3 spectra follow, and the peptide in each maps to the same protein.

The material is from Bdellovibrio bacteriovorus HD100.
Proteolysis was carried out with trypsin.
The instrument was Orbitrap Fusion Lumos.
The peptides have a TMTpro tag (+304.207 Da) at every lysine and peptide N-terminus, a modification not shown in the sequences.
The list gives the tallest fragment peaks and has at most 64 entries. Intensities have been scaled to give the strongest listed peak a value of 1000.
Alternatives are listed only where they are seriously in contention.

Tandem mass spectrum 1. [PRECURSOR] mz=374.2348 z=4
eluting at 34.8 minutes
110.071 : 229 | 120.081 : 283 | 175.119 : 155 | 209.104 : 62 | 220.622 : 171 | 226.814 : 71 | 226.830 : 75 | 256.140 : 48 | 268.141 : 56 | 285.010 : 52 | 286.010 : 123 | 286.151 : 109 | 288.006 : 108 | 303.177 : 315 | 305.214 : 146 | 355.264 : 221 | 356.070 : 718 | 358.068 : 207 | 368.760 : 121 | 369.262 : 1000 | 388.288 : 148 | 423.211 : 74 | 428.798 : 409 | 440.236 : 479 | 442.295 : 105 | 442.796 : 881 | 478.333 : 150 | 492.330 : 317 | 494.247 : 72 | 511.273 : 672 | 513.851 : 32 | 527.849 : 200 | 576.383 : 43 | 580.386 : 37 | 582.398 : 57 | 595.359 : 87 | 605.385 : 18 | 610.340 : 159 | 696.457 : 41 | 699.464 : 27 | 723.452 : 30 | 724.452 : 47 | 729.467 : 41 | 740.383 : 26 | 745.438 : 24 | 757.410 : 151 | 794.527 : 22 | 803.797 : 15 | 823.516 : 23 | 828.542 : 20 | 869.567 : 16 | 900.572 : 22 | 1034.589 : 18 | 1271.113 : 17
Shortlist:
1. KFVAHQR: 99%
Fragment assignments:
110.071 : 229 (immonium H) | 120.081 : 283 (immonium F) | 175.119 : 155 (y1) | 209.104 : 62 (internal AH) | 220.622 : 171 (y3^2) | 226.814 : 71 (unassigned) | 226.830 : 75 (unassigned) | 256.140 : 48 (y4^2) | 268.141 : 56 (unassigned) | 285.010 : 52 (unassigned) | 286.010 : 123 (unassigned) | 286.151 : 109 (y2-17) | 288.006 : 108 (unassigned) | 303.177 : 315 (y2) | 305.214 : 146 (whole tag) | 355.264 : 221 (unassigned) | 356.070 : 718 (unassigned) | 358.068 : 207 (unassigned) | 368.760 : 121 (unassigned) | 369.262 : 1000 (b1^2) | 388.288 : 148 (unassigned) | 423.211 : 74 (y3-17) | 428.798 : 409 (unassigned) | 440.236 : 479 (y3) | 442.295 : 105 (unassigned) | 442.796 : 881 (b2^2) | 478.333 : 150 (unassigned) | 492.330 : 317 (b3^2) | 494.247 : 72 (y4-17) | 511.273 : 672 (y4) | 513.851 : 32 (unassigned) | 527.849 : 200 (b4^2) | 576.383 : 43 (unassigned) | 580.386 : 37 (unassigned) | 582.398 : 57 (unassigned) | 595.359 : 87 (unassigned) | 605.385 : 18 (unassigned) | 610.340 : 159 (y5) | 696.457 : 41 (unassigned) | 699.464 : 27 (unassigned) | 723.452 : 30 (unassigned) | 724.452 : 47 (unassigned) | 729.467 : 41 (unassigned) | 740.383 : 26 (y6-17) | 745.438 : 24 (unassigned) | 757.410 : 151 (y6) | 794.527 : 22 (unassigned) | 803.797 : 15 (unassigned) | 823.516 : 23 (unassigned) | 828.542 : 20 (unassigned) | 869.567 : 16 (unassigned) | 900.572 : 22 (unassigned) | 1034.589 : 18 (unassigned) | 1271.113 : 17 (unassigned)

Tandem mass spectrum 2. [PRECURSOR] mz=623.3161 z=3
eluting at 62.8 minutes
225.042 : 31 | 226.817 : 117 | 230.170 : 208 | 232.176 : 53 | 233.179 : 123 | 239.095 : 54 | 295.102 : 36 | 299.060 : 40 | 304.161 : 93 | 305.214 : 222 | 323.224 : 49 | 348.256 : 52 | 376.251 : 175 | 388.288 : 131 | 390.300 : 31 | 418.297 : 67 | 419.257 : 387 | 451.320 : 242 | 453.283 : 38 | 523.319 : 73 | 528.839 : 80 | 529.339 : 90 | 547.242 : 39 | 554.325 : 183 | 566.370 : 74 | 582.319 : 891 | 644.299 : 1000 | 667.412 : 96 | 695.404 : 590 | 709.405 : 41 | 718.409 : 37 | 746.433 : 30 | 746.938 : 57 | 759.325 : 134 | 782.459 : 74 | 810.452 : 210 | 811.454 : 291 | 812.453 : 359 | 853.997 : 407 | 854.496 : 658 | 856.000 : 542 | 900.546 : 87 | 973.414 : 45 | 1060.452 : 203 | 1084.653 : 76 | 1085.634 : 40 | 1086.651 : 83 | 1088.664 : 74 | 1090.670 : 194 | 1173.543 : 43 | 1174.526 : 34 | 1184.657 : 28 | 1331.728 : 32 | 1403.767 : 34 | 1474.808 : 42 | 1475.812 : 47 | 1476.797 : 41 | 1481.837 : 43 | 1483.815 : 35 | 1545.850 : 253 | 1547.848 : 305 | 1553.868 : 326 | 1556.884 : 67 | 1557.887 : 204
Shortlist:
1. NYLISVDDPNEER: 99%
Fragment assignments:
225.042 : 31 (unassigned) | 226.817 : 117 (unassigned) | 230.170 : 208 (unassigned) | 232.176 : 53 (unassigned) | 233.179 : 123 (unassigned) | 239.095 : 54 (unassigned) | 295.102 : 36 (unassigned) | 299.060 : 40 (unassigned) | 304.161 : 93 (y2) | 305.214 : 222 (whole tag) | 323.224 : 49 (unassigned) | 348.256 : 52 (unassigned) | 376.251 : 175 (unassigned) | 388.288 : 131 (unassigned) | 390.300 : 31 (unassigned) | 418.297 : 67 (unassigned) | 419.257 : 387 (b1) | 451.320 : 242 (unassigned) | 453.283 : 38 (unassigned) | 523.319 : 73 (unassigned) | 528.839 : 80 (unassigned) | 529.339 : 90 (unassigned) | 547.242 : 39 (y4) | 554.325 : 183 (a2) | 566.370 : 74 (unassigned) | 582.319 : 891 (b2) | 644.299 : 1000 (y5) | 667.412 : 96 (a3) | 695.404 : 590 (b3) | 709.405 : 41 (unassigned) | 718.409 : 37 (unassigned) | 746.433 : 30 (unassigned) | 746.938 : 57 (unassigned) | 759.325 : 134 (y6) | 782.459 : 74 (unassigned) | 810.452 : 210 (unassigned) | 811.454 : 291 (unassigned) | 812.453 : 359 (unassigned) | 853.997 : 407 (unassigned) | 854.496 : 658 (unassigned) | 856.000 : 542 (unassigned) | 900.546 : 87 (unassigned) | 973.414 : 45 (y8) | 1060.452 : 203 (y9) | 1084.653 : 76 (unassigned) | 1085.634 : 40 (unassigned) | 1086.651 : 83 (unassigned) | 1088.664 : 74 (unassigned) | 1090.670 : 194 (unassigned) | 1173.543 : 43 (y10) | 1174.526 : 34 (unassigned) | 1184.657 : 28 (unassigned) | 1331.728 : 32 (unassigned) | 1403.767 : 34 (unassigned) | 1474.808 : 42 (unassigned) | 1475.812 : 47 (unassigned) | 1476.797 : 41 (unassigned) | 1481.837 : 43 (unassigned) | 1483.815 : 35 (unassigned) | 1545.850 : 253 (unassigned) | 1547.848 : 305 (unassigned) | 1553.868 : 326 (unassigned) | 1556.884 : 67 (unassigned) | 1557.887 : 204 (unassigned)

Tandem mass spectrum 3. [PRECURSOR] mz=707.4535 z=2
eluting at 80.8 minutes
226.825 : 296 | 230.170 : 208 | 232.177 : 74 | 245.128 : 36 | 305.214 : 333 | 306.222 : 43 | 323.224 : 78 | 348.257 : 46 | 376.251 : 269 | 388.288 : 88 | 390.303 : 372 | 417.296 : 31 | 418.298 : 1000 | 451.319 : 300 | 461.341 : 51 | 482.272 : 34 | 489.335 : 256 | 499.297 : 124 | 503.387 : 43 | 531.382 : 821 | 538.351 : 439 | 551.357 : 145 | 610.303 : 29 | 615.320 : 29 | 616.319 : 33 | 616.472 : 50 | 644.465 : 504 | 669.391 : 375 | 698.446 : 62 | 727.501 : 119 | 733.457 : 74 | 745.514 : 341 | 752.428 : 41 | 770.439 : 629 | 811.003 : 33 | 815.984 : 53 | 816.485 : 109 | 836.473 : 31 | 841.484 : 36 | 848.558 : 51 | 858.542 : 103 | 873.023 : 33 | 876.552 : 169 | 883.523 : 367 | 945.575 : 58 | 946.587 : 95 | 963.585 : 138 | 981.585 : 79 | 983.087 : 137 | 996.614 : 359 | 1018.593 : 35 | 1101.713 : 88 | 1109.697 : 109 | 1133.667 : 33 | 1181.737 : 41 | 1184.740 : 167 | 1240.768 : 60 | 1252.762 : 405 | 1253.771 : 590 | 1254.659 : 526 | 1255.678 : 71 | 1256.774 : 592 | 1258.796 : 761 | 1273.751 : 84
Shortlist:
1. LLLTMSK: 99%
Fragment assignments:
226.825 : 296 (unassigned) | 230.170 : 208 (unassigned) | 232.177 : 74 (unassigned) | 245.128 : 36 (unassigned) | 305.214 : 333 (whole tag) | 306.222 : 43 (unassigned) | 323.224 : 78 (unassigned) | 348.257 : 46 (unassigned) | 376.251 : 269 (unassigned) | 388.288 : 88 (unassigned) | 390.303 : 372 (a1) | 417.296 : 31 (unassigned) | 418.298 : 1000 (b1) | 451.319 : 300 (y1) | 461.341 : 51 (unassigned) | 482.272 : 34 (unassigned) | 489.335 : 256 (unassigned) | 499.297 : 124 (unassigned) | 503.387 : 43 (a2) | 531.382 : 821 (b2) | 538.351 : 439 (y2) | 551.357 : 145 (unassigned) | 610.303 : 29 (unassigned) | 615.320 : 29 (unassigned) | 616.319 : 33 (unassigned) | 616.472 : 50 (a3) | 644.465 : 504 (b3) | 669.391 : 375 (y3) | 698.446 : 62 (p-18^2) | 727.501 : 119 (b4-18) | 733.457 : 74 (unassigned) | 745.514 : 341 (b4) | 752.428 : 41 (y4-18) | 770.439 : 629 (y4) | 811.003 : 33 (unassigned) | 815.984 : 53 (unassigned) | 816.485 : 109 (unassigned) | 836.473 : 31 (unassigned) | 841.484 : 36 (unassigned) | 848.558 : 51 (a5) | 858.542 : 103 (b5-18) | 873.023 : 33 (unassigned) | 876.552 : 169 (b5) | 883.523 : 367 (y5) | 945.575 : 58 (b6-18) | 946.587 : 95 (unassigned) | 963.585 : 138 (b6) | 981.585 : 79 (unassigned) | 983.087 : 137 (unassigned) | 996.614 : 359 (y6) | 1018.593 : 35 (unassigned) | 1101.713 : 88 (unassigned) | 1109.697 : 109 (unassigned) | 1133.667 : 33 (unassigned) | 1181.737 : 41 (unassigned) | 1184.740 : 167 (unassigned) | 1240.768 : 60 (unassigned) | 1252.762 : 405 (unassigned) | 1253.771 : 590 (unassigned) | 1254.659 : 526 (unassigned) | 1255.678 : 71 (unassigned) | 1256.774 : 592 (unassigned) | 1258.796 : 761 (unassigned) | 1273.751 : 84 (unassigned)
Looks chimeric with: ALPFIGDGLKPVQR (3+), giving 489.335 b2; 499.297 y4; 733.457 b4; 1018.593 b7; 1273.751 y9

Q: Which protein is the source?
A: Phospholipase D family protein (Bd1516, Q6MMV7).

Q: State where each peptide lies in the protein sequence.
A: NYLISVDDPNEER (186-198), KFVAHQR (223-229), LLLTMSK (455-461).

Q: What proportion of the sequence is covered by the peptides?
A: Covered residues: 27/742 (4%).